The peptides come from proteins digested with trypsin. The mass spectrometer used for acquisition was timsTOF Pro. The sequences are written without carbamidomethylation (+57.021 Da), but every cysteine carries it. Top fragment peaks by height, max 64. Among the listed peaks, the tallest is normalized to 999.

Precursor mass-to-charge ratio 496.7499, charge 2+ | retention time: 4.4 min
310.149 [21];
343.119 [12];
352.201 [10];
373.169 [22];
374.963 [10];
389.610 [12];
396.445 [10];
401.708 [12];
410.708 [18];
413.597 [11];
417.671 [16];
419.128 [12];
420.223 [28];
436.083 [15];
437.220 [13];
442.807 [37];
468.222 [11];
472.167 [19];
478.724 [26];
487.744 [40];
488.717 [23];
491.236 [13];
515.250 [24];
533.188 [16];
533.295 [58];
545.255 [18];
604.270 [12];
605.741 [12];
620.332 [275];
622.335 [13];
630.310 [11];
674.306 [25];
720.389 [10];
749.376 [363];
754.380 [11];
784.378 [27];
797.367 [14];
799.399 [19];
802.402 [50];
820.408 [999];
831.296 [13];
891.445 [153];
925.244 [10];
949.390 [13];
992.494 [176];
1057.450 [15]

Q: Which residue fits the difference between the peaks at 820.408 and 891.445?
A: A gap of 71.037 fits alanine (A), residue mass 71.037.

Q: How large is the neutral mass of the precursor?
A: With 1.00728 as the proton mass, (m/z − 1.00728) × 2 = 991.485 Da.

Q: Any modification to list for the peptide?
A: No modification to report.

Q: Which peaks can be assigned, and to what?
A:
533.30 y5+
620.33 y6+
749.38 y7+
820.41 y8+
410.71 y8++
891.45 y9+
373.17 b4+
802.40 y8-H2O+
437.22 y9-H2O++
487.74 parent-H2O++
992.49 parent+

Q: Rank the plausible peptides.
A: TAAESSGLEK
Confidence: near certain, 99%

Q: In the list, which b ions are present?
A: b4.

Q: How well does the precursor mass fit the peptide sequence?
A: theoretical_mz=496.7484; error=+3.1 ppm.